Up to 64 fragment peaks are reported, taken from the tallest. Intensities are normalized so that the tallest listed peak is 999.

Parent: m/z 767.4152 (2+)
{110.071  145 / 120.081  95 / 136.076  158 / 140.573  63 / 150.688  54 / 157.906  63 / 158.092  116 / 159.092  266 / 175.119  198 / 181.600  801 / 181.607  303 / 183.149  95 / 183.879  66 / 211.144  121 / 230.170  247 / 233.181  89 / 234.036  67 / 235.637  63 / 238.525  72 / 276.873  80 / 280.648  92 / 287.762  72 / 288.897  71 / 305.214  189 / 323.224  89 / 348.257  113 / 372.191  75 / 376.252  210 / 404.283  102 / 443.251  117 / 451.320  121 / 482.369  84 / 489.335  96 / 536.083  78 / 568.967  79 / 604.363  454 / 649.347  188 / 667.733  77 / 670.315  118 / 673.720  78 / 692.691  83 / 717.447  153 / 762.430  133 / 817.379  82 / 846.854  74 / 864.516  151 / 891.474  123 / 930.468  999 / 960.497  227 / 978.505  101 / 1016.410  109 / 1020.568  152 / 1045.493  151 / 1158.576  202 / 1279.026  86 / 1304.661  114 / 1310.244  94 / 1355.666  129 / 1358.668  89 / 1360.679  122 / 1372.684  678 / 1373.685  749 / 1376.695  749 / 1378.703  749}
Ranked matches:
1) (+304.21)-ALDIFSSYTGR: 0.99
Calculated monoisotopic mass: 1532.8159 Da
Bonds covered: 6 of 10
Source protein: Multiple PDZ domain protein (Mpdz, Q8VBX6)
Protein positions: 1098-1108
Order taken from the database: S6-G10
Fragment matches:
| m/z | ion |
|---|---|
| 175.119 | y1 +R |
| 670.315 | y6 |
| 817.379 | y7 +F |
| 930.468 | y8 +I |
| 1045.493 | y9 +D |
| 1158.576 | y10 +L |
| 376.252 | b1 +(+304.21)-A |
| 489.335 | b2 +L |
| 604.363 | b3 +D |
| 717.447 | b4 +I |
| 864.516 | b5 +F |
| 158.092 | y1-17 |
| 1020.568 | b7-18 |
| 348.257 | a1 |
| 120.081 | imm. F |
| 136.076 | imm. Y |
| 305.214 | whole tag |

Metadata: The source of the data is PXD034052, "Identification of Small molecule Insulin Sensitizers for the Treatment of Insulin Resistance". The sample analysed here came from Mus musculus. Recorded for this sample: multiplex: pooled TMTpro-16plex channels of mixed experimental conditions. Peptides were generated by digestion with trypsin. Instrument and fragmentation method: Orbitrap Eclipse, HCD.